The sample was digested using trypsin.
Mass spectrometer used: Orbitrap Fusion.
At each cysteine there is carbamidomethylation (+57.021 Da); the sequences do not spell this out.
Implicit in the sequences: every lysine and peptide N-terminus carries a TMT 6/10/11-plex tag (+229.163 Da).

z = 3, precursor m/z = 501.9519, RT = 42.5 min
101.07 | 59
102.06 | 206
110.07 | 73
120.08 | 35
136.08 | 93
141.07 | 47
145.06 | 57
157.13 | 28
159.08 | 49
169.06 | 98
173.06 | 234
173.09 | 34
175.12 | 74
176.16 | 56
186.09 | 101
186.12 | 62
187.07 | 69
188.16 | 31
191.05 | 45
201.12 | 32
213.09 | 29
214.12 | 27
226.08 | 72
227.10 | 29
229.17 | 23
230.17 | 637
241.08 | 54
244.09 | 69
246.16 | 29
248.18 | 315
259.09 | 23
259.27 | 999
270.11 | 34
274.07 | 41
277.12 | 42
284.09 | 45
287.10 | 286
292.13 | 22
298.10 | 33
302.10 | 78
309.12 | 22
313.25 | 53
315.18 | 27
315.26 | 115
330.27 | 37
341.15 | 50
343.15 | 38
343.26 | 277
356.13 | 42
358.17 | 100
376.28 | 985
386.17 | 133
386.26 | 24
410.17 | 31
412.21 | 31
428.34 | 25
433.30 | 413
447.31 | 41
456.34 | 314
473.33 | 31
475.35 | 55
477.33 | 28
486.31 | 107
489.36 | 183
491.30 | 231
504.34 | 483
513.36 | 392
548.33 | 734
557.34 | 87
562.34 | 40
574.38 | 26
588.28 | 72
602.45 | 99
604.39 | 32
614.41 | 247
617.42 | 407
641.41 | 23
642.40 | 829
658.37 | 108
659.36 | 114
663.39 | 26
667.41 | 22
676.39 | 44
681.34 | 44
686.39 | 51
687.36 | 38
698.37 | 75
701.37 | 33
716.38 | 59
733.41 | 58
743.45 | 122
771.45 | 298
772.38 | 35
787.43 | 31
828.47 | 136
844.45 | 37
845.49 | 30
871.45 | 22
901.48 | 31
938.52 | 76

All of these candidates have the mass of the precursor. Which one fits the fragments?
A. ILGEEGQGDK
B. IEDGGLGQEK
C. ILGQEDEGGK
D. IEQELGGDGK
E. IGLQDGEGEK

Candidate A: ILGEEGQGDK.

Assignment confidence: high
Assignments:
  101.07 immonium Q
  102.06 immonium E
  230.17 cleaved tag
  246.16 y2++
  315.26 a1
  343.26 b1
  376.28 y1
  428.34 a2
  456.34 b2
  491.30 y2
  513.36 b3
  548.33 y3
  614.41 a4
  642.40 b4
  658.37 y4-H2O
  659.36 y4-NH3
  676.39 y4
  716.38 y5-NH3
  733.41 y5
  743.45 a5
  771.45 b5
  828.47 b6
  938.52 b7-H2O